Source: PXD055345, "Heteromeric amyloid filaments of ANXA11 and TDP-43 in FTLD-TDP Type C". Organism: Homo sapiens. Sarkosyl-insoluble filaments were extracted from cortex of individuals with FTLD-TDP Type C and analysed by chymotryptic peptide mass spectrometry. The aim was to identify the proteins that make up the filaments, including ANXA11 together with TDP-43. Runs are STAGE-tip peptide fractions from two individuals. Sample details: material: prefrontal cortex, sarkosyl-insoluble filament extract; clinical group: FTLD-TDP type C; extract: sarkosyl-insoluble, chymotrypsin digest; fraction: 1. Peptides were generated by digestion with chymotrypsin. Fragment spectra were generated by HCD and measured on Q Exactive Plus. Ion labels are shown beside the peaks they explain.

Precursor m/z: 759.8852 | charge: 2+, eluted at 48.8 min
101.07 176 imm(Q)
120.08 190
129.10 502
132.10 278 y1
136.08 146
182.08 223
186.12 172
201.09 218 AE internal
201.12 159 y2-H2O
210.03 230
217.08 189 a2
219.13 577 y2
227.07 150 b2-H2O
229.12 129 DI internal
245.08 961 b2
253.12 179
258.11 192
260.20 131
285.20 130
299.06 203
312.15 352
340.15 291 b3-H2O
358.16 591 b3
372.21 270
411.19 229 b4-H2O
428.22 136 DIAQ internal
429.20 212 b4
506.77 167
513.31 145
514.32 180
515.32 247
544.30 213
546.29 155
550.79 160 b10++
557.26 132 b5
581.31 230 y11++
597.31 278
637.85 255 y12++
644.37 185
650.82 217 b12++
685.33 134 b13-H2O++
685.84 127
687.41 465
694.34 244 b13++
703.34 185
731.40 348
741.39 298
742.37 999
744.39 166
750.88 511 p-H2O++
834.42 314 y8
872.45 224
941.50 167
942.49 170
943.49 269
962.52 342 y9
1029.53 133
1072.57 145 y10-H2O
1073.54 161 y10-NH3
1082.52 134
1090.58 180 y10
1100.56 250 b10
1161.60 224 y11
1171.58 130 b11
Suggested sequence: EDIAQKSKAEAESL [confident, 99%]
Elemental formula: C63H107N17O26
Theoretical neutral mass: 1517.7573 Da
Explained intensity: 49%
Bonds covered: 9 of 13
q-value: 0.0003
Neutral mass: 1517.756 Da
Residues whose order the peaks leave open: E1-D2, S7-E10